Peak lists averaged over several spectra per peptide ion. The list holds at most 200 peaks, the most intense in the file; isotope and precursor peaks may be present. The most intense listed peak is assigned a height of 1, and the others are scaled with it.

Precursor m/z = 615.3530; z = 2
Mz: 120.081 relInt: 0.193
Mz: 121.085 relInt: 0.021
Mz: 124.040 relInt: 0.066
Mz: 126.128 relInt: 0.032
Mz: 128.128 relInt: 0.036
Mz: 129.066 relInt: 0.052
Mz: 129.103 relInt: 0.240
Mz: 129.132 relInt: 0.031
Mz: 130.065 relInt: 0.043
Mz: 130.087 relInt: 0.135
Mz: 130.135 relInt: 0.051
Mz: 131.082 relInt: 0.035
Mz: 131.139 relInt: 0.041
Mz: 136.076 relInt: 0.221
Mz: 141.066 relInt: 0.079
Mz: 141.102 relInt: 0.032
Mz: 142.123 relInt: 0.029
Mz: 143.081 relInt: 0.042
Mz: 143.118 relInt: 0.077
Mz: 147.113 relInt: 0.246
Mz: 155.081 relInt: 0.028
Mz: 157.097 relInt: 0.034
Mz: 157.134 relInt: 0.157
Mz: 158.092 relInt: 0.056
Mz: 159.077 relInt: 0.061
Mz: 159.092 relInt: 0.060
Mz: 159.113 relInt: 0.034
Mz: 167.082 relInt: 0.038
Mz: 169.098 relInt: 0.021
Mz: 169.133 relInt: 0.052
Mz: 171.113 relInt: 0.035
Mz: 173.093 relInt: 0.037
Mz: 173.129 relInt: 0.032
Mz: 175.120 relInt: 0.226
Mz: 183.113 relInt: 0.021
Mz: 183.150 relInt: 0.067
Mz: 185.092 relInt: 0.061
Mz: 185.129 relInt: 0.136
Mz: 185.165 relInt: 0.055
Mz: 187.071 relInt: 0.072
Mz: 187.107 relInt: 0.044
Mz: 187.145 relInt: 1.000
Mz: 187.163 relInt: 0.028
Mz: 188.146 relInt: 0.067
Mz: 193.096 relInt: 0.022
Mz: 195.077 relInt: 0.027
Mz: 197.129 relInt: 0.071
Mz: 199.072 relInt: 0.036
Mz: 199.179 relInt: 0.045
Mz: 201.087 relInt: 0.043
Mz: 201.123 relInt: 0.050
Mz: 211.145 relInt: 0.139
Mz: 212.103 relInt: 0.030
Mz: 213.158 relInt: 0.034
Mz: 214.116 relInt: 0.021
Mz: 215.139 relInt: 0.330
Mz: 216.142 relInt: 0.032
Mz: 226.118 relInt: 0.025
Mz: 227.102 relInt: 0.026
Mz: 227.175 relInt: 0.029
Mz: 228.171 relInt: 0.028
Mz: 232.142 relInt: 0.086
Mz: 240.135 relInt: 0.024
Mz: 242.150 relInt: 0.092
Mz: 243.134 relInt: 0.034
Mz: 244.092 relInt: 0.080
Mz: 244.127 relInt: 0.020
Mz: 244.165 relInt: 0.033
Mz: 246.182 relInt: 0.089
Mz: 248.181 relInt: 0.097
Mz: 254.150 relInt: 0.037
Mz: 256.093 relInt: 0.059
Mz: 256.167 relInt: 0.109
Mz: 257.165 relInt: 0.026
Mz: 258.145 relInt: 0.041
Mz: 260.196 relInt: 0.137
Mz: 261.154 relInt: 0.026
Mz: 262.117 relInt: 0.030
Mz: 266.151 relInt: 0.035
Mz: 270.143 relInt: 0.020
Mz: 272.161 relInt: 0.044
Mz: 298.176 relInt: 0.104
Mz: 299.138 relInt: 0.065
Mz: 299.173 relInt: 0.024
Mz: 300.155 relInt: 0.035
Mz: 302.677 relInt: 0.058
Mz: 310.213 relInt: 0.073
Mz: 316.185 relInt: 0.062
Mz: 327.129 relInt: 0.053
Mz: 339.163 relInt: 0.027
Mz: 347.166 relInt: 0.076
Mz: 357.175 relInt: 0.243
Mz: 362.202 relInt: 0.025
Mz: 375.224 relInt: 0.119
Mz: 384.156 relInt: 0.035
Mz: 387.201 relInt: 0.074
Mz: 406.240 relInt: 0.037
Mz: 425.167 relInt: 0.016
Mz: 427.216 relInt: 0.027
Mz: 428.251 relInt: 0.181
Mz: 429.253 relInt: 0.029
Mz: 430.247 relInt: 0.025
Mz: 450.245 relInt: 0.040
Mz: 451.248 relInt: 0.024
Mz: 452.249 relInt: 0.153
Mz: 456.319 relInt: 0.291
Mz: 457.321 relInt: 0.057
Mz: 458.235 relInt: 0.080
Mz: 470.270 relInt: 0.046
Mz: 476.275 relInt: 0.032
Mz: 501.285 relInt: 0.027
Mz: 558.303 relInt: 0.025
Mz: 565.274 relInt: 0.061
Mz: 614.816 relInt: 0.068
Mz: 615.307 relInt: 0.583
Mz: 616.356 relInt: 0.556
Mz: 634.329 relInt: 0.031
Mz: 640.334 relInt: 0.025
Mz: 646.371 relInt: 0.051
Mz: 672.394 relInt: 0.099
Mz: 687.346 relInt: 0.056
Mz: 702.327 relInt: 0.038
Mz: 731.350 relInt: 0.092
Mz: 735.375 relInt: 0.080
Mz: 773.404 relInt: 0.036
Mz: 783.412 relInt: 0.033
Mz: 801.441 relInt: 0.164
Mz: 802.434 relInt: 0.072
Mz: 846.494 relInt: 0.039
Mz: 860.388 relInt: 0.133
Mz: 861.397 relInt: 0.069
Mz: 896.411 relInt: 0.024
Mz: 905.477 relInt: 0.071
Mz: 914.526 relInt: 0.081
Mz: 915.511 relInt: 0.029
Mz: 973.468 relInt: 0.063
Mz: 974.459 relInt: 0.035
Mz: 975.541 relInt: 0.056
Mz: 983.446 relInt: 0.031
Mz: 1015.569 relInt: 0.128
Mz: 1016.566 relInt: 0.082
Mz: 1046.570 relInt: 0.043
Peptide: TLTLESEPLVK
Estimated probability: 0.99
Molecular formula: C55H96N12O19
Calculated mass: 1228.6915 Da
Stretches of unproven order: T1-L2, S6-E7, P8-L9
Identified fragments: 187.145 [a(2)], 215.139 [b(2)], 456.319 [y(4)], 147.113 [y(1)], 129.103 [y(1)-H2O], 801.441 [y(7)], 130.087 [y(1)-NH3], 1015.569 [y(9)], 298.176 [b(3)-H2O], 672.394 [y(6)], 246.182 [y(2)], 1016.566 [y(9) isotope], 914.526 [y(8)], 310.213 [int PLV], 802.434 [y(7) isotope], 197.129 [b(2)-H2O], 188.146 [a(2) isotope], 316.185 [b(3)], 457.321 [y(4) isotope], 216.142 [b(2) isotope], 228.171 [y(2)-H2O], 427.216 [int SEPL]

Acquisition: This one is from Escherichia coli. Fragmentation type: HCD.